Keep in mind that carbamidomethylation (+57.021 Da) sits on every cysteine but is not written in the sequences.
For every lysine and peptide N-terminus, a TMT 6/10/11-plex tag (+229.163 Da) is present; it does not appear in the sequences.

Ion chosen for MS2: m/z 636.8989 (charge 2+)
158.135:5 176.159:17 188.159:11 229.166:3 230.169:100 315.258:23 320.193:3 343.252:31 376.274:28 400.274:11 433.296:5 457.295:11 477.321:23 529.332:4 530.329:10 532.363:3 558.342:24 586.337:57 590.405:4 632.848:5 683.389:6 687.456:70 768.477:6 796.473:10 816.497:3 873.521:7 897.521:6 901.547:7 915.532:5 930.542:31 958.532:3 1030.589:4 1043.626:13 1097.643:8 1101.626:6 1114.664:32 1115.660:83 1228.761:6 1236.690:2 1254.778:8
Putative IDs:
* LGGEPLTK: firm, 99%
PTMs: only the fixed ones
Mass error: -1.8 ppm
Share of listed intensity explained: 65%
Bonds covered: 7 of 7
Protein: Endothelin-converting enzyme 1 (NEMVEDRAFT_v1g157697, A7REV1)
Peak assignments: whole tag 230.169 | y4 687.456 | b4 586.337 | b1 343.252 | y7 930.542 | y1 376.274 | a4 558.342 | y2 477.321 | a1 315.258 | b3 457.295 | b2 400.274 | b6 796.473 | y6 873.521 | b7 897.521 | b5 683.389 | a6 768.477 | y3 590.405 | y5 816.497

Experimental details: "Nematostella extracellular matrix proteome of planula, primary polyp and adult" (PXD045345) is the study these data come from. Species of origin: Nematostella vectensis. Recorded for this sample: material: decellularized mesoglea (extracellular matrix). Enzyme: trypsin. Mass spectrometer: Q Exactive.